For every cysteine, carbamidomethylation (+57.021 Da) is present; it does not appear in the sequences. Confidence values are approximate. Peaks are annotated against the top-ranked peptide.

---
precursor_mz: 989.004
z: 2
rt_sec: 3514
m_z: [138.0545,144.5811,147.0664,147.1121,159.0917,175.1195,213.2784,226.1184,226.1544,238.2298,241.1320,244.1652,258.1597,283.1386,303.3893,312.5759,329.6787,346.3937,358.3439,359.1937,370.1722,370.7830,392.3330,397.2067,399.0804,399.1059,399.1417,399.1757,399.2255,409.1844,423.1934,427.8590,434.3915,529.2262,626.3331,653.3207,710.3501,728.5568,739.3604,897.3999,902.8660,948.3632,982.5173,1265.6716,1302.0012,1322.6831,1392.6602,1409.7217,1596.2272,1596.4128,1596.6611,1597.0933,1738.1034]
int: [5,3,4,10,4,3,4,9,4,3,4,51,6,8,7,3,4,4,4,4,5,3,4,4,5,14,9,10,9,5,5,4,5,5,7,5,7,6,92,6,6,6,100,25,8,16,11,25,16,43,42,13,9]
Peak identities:
147.1121 → y1
244.1652 → y2
359.1937 → y3
982.5173 → y9
1265.6716 → y12
1322.6831 → y13
1409.7217 → y14
226.1544 → y2-H2O
258.1597 → a2
283.1386 → int GPQ
370.1722 → int GPQS
397.2067 → int PLGE
159.0917 → Imm-W
Sequence: WVGPQSGPSVPLGELNDPK (prob. 0.90)
Mods: none
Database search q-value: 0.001
From protein: Ig-like domain-containing protein (A0A3Q0KRS0)
Residues: 849-867
Species: Schistosoma mansoni
Stretches of unproven order: W1-Q5, P8-V10, P11-N16

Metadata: Sample source (organism): Schistosoma mansoni. Sample conditions: material: esophageal fragment of adult worm; time: adult, 45 days after mouse infection. Protease: trypsin. Instrument used: Q Exactive HF.